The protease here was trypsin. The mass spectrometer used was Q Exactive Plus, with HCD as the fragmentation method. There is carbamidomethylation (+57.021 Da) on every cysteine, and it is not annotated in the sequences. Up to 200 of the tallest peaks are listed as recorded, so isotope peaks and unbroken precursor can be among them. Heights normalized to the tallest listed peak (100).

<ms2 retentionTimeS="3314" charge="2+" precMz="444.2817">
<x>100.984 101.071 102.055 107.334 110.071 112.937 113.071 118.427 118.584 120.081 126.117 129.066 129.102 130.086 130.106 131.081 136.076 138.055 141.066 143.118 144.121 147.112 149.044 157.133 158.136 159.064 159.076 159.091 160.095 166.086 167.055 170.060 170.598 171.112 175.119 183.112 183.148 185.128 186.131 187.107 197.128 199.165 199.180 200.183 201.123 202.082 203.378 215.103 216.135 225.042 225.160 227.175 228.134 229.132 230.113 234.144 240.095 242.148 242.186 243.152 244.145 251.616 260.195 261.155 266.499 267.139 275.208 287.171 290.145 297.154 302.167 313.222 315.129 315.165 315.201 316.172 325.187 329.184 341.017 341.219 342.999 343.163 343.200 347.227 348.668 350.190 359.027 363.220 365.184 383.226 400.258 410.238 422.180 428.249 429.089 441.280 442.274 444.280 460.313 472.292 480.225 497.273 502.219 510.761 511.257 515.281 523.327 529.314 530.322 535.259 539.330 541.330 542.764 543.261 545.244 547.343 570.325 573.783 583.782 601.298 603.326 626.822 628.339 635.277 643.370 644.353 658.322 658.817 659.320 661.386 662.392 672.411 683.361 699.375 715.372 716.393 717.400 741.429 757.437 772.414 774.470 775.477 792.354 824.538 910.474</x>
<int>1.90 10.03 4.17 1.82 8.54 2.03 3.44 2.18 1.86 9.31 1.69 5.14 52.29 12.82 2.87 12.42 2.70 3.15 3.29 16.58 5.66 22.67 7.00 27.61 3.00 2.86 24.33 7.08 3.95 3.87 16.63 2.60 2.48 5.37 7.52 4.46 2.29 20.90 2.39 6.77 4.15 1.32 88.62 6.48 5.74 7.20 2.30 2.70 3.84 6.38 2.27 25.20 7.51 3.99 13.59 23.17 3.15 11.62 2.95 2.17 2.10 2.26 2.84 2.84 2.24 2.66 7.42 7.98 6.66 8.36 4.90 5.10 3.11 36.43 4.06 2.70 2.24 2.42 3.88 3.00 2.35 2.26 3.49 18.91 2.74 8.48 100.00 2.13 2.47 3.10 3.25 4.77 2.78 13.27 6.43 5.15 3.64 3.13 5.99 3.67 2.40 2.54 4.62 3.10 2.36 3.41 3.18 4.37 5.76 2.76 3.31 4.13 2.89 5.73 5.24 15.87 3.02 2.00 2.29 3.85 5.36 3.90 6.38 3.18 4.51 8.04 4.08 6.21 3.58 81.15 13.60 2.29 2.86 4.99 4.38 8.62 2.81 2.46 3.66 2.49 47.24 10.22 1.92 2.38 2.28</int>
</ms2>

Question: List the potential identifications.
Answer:
#1 ILNSLISK - 99%

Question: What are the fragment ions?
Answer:
129.102: y1-H2O
130.086: y1-NH3
130.106: y1-H2O 13C
147.112: y1
199.180: a2
200.183: a2 13C
216.135: y2-H2O
227.175: b2
234.144: y2
297.154: int. LNS-H2O
313.222: a3
315.165: int. LNS
316.172: int. LNS 13C
341.219: b3
347.227: y3
410.238: b4-H2O
428.249: b4
444.280: prec++
460.313: y4
523.327: b5-H2O
530.322: y5-NH3
541.330: b5
547.343: y5
643.370: y6-H2O
644.353: y6-NH3
661.386: y6
662.392: y6 13C
757.437: y7-NH3
774.470: y7
775.477: y7 13C

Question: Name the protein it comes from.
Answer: Translocon at the inner envelope membrane of chloroplasts 214 (ORF464, A0A2Z6DT97), residues 391 to 398.

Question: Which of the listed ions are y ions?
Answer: y1, y2, y3, y4, y5, y6 and y7.

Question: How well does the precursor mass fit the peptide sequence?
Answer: The calculated m/z equals 444.2817; accordingly, the error equals +0.1 ppm.